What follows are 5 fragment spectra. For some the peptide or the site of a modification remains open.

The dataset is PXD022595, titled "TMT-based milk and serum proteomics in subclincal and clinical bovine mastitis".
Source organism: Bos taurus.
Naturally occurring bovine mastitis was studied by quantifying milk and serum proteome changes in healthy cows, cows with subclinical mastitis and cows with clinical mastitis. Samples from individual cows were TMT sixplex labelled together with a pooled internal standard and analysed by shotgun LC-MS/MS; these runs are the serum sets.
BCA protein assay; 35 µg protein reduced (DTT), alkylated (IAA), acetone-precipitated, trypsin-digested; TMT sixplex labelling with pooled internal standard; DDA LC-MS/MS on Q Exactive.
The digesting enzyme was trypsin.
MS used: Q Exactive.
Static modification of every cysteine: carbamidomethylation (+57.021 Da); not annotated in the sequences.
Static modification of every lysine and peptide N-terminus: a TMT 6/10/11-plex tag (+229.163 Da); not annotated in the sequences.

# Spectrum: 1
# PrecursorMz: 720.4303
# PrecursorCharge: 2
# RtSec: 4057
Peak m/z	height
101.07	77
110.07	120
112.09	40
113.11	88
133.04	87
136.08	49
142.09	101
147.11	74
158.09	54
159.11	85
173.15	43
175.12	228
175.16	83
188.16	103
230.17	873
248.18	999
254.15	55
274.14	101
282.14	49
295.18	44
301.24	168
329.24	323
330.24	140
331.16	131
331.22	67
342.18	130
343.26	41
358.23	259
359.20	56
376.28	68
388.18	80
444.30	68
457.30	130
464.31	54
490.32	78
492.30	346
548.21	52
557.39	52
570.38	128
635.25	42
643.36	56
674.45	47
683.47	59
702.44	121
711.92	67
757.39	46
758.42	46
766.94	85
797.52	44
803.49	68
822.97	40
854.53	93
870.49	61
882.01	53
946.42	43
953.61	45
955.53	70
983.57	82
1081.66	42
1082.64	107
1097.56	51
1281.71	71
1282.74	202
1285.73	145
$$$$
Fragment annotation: 175.12 = y1; 359.20 = y3; 643.36 = y6; 757.39 = y7; 870.49 = y8; 983.57 = y9; 1082.64 = y10; 358.23 = b1; 457.30 = b2; 570.38 = b3; 683.47 = b4; 797.52 = b5; 854.53 = b6; 953.61 = b7; 1081.66 = b8; 158.09 = y1-NH3; 342.18 = y3-NH3; 330.24 = a1; 711.92 = precursor-NH3^2; 101.07 = imm Q; 112.09 = imm R-NH3; 230.17 = tag ion
Candidate peptides:
1. QVLLNGVQPSR | 0.99
Explained intensity: 38%
Backbone bonds with an ion: 9 of 10

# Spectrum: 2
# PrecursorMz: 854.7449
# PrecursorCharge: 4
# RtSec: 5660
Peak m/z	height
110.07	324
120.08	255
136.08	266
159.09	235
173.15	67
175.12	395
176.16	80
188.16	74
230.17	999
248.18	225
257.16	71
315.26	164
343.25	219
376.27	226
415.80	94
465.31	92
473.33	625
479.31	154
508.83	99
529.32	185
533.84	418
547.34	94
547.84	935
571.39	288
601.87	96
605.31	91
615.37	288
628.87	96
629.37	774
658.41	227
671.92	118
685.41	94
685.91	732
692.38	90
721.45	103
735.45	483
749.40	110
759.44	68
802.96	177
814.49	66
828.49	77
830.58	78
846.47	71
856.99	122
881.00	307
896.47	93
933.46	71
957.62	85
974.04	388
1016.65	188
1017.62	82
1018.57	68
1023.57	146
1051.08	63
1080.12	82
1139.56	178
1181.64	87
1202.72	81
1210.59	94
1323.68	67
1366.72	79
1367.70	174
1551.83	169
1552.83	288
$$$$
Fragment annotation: 376.27 = y1; 473.33 = y2; 830.58 = y3; 415.80 = y3^2; 1016.65 = y5; 508.83 = y5^2; 1202.72 = y6; 601.87 = y6^2; 658.41 = y7^2; 759.44 = y9^2; 802.96 = y10^2; 881.00 = y12^2; 974.04 = y13^2; 1023.57 = y14^2; 1080.12 = y15^2; 343.25 = b1; 957.62 = b5; 479.31 = b5^2; 547.84 = b6^2; 629.37 = b7^2; 685.91 = b8^2; 735.45 = b9^2; 828.49 = b10^2; 856.99 = b11^2; 1051.08 = b15^2; 315.26 = a1; 110.07 = imm H; 136.08 = imm Y; 159.09 = imm W; 230.17 = tag ion
Candidate peptides:
1. LKEGAHYLVWGVSSDLWGEKPK | 0.99
Explained intensity: 64%
Backbone bonds with an ion: 16 of 21

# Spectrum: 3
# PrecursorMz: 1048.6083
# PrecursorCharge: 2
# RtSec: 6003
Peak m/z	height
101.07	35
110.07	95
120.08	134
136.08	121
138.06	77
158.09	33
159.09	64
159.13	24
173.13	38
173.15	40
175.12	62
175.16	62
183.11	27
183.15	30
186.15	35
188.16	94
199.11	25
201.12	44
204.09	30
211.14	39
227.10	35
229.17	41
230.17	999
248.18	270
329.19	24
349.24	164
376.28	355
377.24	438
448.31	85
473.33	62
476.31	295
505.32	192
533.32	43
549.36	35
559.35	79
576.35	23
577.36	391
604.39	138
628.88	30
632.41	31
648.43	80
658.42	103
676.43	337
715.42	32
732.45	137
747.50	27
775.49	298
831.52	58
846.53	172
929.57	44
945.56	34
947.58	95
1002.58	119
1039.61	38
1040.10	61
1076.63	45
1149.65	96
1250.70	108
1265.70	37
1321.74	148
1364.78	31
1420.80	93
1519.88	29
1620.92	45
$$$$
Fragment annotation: 376.28 = y1; 505.32 = y2; 604.39 = y3; 732.45 = y4; 831.52 = y5; 945.56 = y6; 1002.58 = y7; 1149.65 = y8; 1250.70 = y9; 1321.74 = y10; 1420.80 = y11; 1519.88 = y12; 1620.92 = y13; 377.24 = b1; 476.31 = b2; 577.36 = b3; 676.43 = b4; 775.49 = b5; 846.53 = b6; 947.58 = b7; 1265.70 = b10; 1364.78 = b11; 715.42 = y4-NH3; 559.35 = b3-H2O; 658.42 = b4-H2O; 929.57 = b7-H2O; 1076.63 = b8-H2O; 349.24 = a1; 448.31 = a2; 549.36 = a3; 648.43 = a4; 747.50 = a5; 1039.61 = precursor-H2O^2; 1040.10 = precursor-NH3^2; 173.13 = internal VT-CO; 183.11 = internal VT-H2O; 201.12 = internal VT; 101.07 = imm Q; 120.08 = imm F; 230.17 = tag ion
Candidate peptides:
1. FVTVVATFGNVQVEK | 0.99
Explained intensity: 80%
Backbone bonds with an ion: 14 of 14

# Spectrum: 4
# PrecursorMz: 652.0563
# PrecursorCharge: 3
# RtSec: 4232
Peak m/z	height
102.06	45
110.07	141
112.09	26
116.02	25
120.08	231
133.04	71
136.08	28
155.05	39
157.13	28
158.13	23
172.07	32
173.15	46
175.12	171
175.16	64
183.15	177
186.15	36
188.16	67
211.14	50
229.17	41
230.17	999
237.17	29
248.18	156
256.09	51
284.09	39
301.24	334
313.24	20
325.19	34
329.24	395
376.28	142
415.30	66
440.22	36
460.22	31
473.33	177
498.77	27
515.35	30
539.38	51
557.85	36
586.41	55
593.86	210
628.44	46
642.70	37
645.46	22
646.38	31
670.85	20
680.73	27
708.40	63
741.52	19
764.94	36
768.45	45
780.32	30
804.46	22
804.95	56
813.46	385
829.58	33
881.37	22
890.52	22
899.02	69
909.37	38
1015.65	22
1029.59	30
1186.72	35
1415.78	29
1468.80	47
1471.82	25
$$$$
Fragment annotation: 175.12 = y1; 645.46 = y3; 829.58 = y5; 415.30 = y5^2; 1015.65 = y7; 1186.72 = y9; 593.86 = y9^2; 1415.78 = y11; 708.40 = y11^2; 764.94 = y12^2; 813.46 = y13^2; 329.24 = b1; 539.38 = b3; 768.45 = b5; 890.52 = b13^2; 515.35 = y2-NH3; 628.44 = y3-NH3; 741.52 = y4-NH3; 804.46 = y13-H2O^2; 804.95 = y13-NH3^2; 301.24 = a1; 646.38 = precursor-NH3^3; 325.19 = internal PIN; 440.22 = internal PIND; 102.06 = imm E; 112.09 = imm R-NH3; 230.17 = tag ion
Candidate peptides:
1. VPINDGNGEAILKR | 0.99
Explained intensity: 60%
Backbone bonds with an ion: 8 of 13

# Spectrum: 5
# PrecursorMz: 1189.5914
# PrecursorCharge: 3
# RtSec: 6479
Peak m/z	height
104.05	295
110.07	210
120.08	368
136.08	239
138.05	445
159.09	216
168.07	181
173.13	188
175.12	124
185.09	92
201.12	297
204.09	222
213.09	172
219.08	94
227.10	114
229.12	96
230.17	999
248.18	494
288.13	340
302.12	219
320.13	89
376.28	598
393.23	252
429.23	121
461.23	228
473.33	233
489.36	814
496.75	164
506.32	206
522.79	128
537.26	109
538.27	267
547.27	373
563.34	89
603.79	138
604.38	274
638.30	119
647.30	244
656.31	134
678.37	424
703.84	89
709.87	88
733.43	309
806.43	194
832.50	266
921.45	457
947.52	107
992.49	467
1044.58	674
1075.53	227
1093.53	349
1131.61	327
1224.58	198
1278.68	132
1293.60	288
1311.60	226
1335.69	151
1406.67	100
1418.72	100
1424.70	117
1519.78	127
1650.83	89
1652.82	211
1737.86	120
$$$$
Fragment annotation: 376.28 = y1; 489.36 = y2; 604.38 = y3; 733.43 = y4; 832.50 = y5; 947.52 = y6; 1044.58 = y7; 522.79 = y7^2; 1131.61 = y8; 1278.68 = y9; 1335.69 = y10; 393.23 = b1; 506.32 = b2; 563.34 = b3; 678.37 = b4; 806.43 = b5; 921.45 = b6; 992.49 = b7; 1093.53 = b8; 1224.58 = b9; 1311.60 = b10; 1424.70 = b11; 1652.82 = b13; 709.87 = y11-H2O^2; 1650.83 = y13-CH4SO; 1737.86 = y14-CH4SO; 1075.53 = b8-H2O; 1293.60 = b10-H2O; 1406.67 = b11-H2O; 1519.78 = b12-H2O; 173.13 = internal SI-CO; 185.09 = internal SP; 201.12 = internal SI; 213.09 = internal PD; 219.08 = internal MS; 229.12 = internal LD; 302.12 = internal TMS-H2O; 320.13 = internal TMS; 429.23 = internal SILD; 104.05 = imm M; 120.08 = imm F; 136.08 = imm Y; 230.17 = tag ion
Candidate peptides:
1. YLGDQDATMSILDISMM(+15.99)TGFSPDVEDLK | 0.45
2. YLGDQDATMSILDISM(+15.99)MTGFSPDVEDLK | 0.45